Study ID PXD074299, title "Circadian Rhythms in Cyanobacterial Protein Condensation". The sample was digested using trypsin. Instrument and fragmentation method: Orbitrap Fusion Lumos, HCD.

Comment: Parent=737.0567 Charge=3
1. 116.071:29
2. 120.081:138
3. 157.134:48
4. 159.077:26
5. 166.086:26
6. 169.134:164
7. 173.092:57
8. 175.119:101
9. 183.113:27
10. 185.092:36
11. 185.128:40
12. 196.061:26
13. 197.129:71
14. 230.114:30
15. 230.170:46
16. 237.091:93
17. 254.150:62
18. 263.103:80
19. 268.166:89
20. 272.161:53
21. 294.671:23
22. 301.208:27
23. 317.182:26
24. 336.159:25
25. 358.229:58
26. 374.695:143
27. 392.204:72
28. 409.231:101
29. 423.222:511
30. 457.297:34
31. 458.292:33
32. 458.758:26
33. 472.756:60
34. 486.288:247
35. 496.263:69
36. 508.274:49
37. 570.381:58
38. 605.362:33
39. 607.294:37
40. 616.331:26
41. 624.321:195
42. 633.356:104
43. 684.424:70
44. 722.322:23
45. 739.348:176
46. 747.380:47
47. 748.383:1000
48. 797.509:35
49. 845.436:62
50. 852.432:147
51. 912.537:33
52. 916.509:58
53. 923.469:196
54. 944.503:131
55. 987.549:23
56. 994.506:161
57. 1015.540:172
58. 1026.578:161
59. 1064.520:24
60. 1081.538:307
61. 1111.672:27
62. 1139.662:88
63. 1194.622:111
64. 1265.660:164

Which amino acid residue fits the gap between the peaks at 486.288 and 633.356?
The residue matching the gap of 147.068 is phenylalanine (F), residue mass 147.068.

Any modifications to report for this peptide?
Yes, specifically a TMT 6/10/11-plex tag on the N-terminus.

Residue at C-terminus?
It is arginine (R).

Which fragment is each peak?
immonium F = 120.081, internal-AL-CO = 157.134, internal-SA = 159.077, internal-PV-CO = 169.134, y1 = 175.119, internal-SP = 185.092, internal-AL = 185.128, internal-PV = 197.129, internal-SAA = 230.114, intact tag = 230.170, internal-ALS-H2O = 254.150, internal-FD = 263.103, internal-PVA = 268.166, internal-ALS = 272.161, b1 = 301.208, b2 = 358.229, y3-NH3 = 392.204, y3 = 409.231, a3 = 458.292, b3 = 486.288, y4 = 496.263, a4 = 605.362, y5-NH3 = 607.294, b4-NH3 = 616.331, y5 = 624.321, b4 = 633.356, y6-NH3 = 722.322, y6 = 739.348, b5 = 748.383, b6 = 845.436, y7 = 852.432, a7 = 916.509, y8 = 923.469, b7 = 944.503, a8 = 987.549, y9 = 994.506, b8 = 1015.540, y10-NH3 = 1064.520, y10 = 1081.538, y11 = 1194.622, y12 = 1265.660

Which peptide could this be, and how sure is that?
(tmt)-AGQFDPVALSAALDQSPHR (99%)